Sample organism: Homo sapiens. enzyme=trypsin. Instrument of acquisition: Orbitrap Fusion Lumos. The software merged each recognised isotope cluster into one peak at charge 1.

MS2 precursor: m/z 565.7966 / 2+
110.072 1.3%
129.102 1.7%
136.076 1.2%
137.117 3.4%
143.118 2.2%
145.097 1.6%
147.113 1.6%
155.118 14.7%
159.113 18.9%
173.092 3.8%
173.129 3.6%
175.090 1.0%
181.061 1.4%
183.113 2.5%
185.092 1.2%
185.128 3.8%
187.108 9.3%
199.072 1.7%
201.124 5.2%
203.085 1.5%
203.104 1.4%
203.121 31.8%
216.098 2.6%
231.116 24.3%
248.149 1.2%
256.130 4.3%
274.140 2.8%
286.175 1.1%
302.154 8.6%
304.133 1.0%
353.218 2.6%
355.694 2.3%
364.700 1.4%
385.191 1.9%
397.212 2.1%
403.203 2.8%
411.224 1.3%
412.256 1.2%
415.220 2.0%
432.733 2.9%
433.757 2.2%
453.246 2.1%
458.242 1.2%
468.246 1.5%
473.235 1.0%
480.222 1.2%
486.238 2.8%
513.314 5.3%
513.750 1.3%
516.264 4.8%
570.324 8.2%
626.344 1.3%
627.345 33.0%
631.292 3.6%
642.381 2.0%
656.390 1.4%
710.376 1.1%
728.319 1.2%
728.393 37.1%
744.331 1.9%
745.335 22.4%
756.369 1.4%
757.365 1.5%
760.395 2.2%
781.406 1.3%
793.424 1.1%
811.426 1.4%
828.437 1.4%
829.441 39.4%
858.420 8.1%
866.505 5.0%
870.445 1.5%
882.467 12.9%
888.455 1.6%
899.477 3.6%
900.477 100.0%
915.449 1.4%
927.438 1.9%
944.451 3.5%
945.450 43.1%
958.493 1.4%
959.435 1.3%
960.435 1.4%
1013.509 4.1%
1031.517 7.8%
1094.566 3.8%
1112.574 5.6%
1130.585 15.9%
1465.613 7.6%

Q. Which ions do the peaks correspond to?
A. 145.097 = int(AT-CO) | 173.092 = int(AT) | 175.090 = int(MA-CO) | 185.092 = int(TT-H2O) | 185.128 = y(1) | 203.085 = int(MA) | 203.104 = int(TT) | 203.121 = a(2) | 216.098 = int(TN) | 231.116 = b(2) | 256.130 = int(ATT-H2O) | 274.140 = int(ATT) | 302.154 = b(3) | 304.133 = int(MAT) | 355.694 = y(7)-H2O^2+ | 364.700 = y(7)^2+ | 385.191 = b(4)-H2O | 403.203 = b(4) | 412.256 = y(3) | 415.220 = y(8)^2+ | 486.238 = b(5)-H2O | 516.264 = y(10)^2+ | 570.324 = y(5) | 627.345 = y(6) | 710.376 = y(7)-H2O | 728.393 = y(7) | 811.426 = y(8)-H2O | 829.441 = y(8) | 882.467 = y(9)-H2O | 900.477 = y(9) | 1013.509 = y(10)-H2O | 1031.517 = y(10) | 1130.585 = precursor

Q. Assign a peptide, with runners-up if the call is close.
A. VMATTGGTNLR[+10.0083]
Conf.: 99%

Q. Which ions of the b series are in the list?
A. b2, b3 and b4.

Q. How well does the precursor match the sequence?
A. A theoretical m/z of 565.7967 puts the error at -0.2 ppm.